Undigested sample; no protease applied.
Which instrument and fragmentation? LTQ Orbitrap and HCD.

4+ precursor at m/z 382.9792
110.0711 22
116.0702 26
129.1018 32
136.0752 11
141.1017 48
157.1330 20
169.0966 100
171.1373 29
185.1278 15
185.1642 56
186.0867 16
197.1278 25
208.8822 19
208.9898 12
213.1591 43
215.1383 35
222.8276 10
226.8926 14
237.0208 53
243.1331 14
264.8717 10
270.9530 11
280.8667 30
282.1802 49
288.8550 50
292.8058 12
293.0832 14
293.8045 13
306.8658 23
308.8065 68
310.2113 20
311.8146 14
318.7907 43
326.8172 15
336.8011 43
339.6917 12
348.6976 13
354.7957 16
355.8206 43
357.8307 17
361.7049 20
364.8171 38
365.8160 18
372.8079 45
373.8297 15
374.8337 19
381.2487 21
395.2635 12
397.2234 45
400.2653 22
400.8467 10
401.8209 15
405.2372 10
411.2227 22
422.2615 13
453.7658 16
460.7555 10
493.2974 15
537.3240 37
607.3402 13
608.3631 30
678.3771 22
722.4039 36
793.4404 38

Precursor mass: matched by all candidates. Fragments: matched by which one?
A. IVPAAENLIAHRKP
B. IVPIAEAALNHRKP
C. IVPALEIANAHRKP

IVPALEIANAHRKP, candidate C. Tally of matched b and y ions: 7 for A, 6 for B and 12 for C.

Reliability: confident, 99%
Peak annotations:
mz,ion
110.0711,imm H
116.0702,y1
185.1642,a2
213.1591,b2
282.1802,int(PAL)
310.2113,b3
361.7049,y6^2
381.2487,b4
397.2234,y7^2
400.2653,y3
411.2227,int(PALE)
422.2615,int(HRK)
453.7658,y8^2
493.2974,int(AHRK)
537.3240,y4
608.3631,y5
722.4039,y6
793.4404,y7